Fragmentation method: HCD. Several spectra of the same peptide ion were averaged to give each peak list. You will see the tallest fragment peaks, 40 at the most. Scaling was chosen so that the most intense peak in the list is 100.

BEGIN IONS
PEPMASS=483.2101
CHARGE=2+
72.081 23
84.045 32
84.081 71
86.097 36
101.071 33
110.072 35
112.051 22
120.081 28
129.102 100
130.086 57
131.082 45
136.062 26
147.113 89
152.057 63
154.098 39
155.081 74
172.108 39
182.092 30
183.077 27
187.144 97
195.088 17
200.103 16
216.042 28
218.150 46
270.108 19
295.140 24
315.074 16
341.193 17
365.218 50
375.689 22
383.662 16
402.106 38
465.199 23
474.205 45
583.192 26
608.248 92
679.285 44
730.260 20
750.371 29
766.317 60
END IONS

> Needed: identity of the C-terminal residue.
Lysine, symbol K.

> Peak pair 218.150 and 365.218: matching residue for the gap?
Gap of 147.068 observed, consistent with residue mass 147.068 for phenylalanine (F).

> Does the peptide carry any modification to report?
Yes, modified as follows: phosphorylation on Y5.

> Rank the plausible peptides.
QASAY[+79.9663]FAK
How sure: 99%

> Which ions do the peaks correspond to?
y1 +K 147.113
y2 +A 218.150
y3 +F 365.218
y4 +Y[+79.9663] 608.248
y5 +A 679.285
y6 +S 766.317
y6^2+ 383.662
b2 +QA 200.103
y1-H2O 129.102
y1-NH3 130.086
b2-H2O 182.092
b2-NH3 183.077
b3-NH3 270.108
b5-H2O 583.192
b6-H2O 730.260
a1 101.071
a2 172.108
prec-H2O^2+ 474.205
AY[+79.9663] internal 315.074
SAY[+79.9663] internal 402.106
imm. Q-NH3 84.045
imm. K-NH3 84.081
imm. F 120.081
imm. Y(ph) 216.042

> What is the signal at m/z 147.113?
m/z 147.113 is assigned as y1, that is, the last residue (K), charge 1+.